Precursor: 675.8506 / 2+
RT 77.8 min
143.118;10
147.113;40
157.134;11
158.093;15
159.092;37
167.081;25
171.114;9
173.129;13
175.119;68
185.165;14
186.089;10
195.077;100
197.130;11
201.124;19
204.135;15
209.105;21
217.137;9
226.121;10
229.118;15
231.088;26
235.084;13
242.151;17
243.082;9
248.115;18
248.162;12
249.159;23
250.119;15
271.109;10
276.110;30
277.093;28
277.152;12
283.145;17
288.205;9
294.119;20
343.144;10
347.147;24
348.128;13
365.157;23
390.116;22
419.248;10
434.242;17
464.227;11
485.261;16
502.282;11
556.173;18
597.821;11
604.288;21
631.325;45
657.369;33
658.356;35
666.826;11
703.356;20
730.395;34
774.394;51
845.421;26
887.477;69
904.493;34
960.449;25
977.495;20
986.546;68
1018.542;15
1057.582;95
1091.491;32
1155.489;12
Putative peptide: [Acetyl]-NHAVLAVGWGER, likely
Measured neutral mass: 1349.687 Da
What each peak is:
ion	m/z
y1 +R	175.119
y5	604.288
y6 +V	703.356
y7 +A	774.394
y8 +L	887.477
y9 +V	986.546
y10 +A	1057.582
y11^2 +H	597.821
b2 +[Acetyl]-NH	294.119
b3 +A	365.157
b4 +V	464.227
y1-NH3	158.093
y9-NH3^2	485.261
b2-H2O	276.110
b2-NH3	277.093
b3-H2O	347.147
b3-NH3	348.128
b6-NH3	631.325
b7-NH3	730.395
int(AV-CO)	143.118
int(AV)	171.114
int(HA)	209.105
imm. W	159.092

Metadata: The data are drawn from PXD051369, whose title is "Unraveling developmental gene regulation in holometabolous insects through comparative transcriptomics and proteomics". Sample from Bombyx mori. The sample: material: whole animal; time: pupa, day 3 post-pupation; stage: pupa. Protein digestion was performed with trypsin. The peptide ions were fragmented by HCD; the mass spectrometer was Orbitrap Exploris 480.